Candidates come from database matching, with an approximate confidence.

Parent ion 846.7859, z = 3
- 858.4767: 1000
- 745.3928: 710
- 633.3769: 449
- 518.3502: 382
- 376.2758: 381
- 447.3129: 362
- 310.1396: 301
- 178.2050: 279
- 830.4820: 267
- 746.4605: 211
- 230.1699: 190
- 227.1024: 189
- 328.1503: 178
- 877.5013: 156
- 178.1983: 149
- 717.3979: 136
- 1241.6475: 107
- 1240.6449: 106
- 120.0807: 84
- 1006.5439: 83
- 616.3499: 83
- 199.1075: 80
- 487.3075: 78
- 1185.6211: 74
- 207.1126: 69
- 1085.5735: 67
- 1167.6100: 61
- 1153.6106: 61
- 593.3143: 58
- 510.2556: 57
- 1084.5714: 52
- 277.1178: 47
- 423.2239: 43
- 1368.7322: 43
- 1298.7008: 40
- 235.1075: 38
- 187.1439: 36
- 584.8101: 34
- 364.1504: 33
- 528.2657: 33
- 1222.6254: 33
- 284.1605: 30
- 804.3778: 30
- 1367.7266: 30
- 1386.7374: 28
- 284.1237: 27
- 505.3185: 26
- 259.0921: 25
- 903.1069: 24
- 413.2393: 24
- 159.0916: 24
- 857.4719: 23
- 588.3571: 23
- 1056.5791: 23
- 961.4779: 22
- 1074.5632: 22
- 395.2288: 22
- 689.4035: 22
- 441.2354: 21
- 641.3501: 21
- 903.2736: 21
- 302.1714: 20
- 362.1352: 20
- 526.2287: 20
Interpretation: K[+229.1629]EEEIPETISFEMLDAAK[+229.1629]
Reliability: 95%
Elemental formula: C107[13C]8H186N22[15N]2O37S; Precursor mass error: +0.7 ppm; Backbone bonds with an ion: 15 of 17; From protein: Protein FAM162A (Fam162a, Q9D6U8); Residues: 80-97; Species: Mus musculus
What each peak is: b5 (858.4767); b4 (745.3928); y4 (633.3769); y3 (518.3502); y1 (376.2758); y2 (447.3129); internal PET-H2O (310.1396); a5 (830.4820); y5 (746.4605); whole tag (230.1699); internal PE (227.1024); internal PET (328.1503); y6 (877.5013); a4 (717.3979); y9 isotope (1241.6475); y9 (1240.6449); imm. F (120.0807); y7 (1006.5439); b3 (616.3499); internal PE-CO (199.1075); b2 (487.3075); b8 (1185.6211); internal SF-CO (207.1126); b7 isotope (1085.5735); b8-H2O (1167.6100); y8 (1153.6106); b8 2+ (593.3143); b7 (1084.5714); internal FE (277.1178); b10-H2O isotope (1368.7322); b9 (1298.7008); internal SF (235.1075); internal SFE (364.1504); internal PETIS (528.2657); y9-H2O (1222.6254); internal TIS-H2O (284.1605); b10-H2O (1367.7266); internal EE (259.0921); a3 (588.3571); a7 (1056.5791); internal IPET (441.2354); internal TIS (302.1714)

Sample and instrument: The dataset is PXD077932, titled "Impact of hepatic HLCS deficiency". Taxon: Mus musculus. Sample details: run type: fraction series; material: liver; genotype: Hlcs floxed; time: 24 h fasted; tmt mix: eGFP-injected control and iCre-injected Hlcs liver knockout; fraction: 16. Protein digestion was performed with trypsin. Instrument = Orbitrap Fusion Lumos; fragmentation = HCD.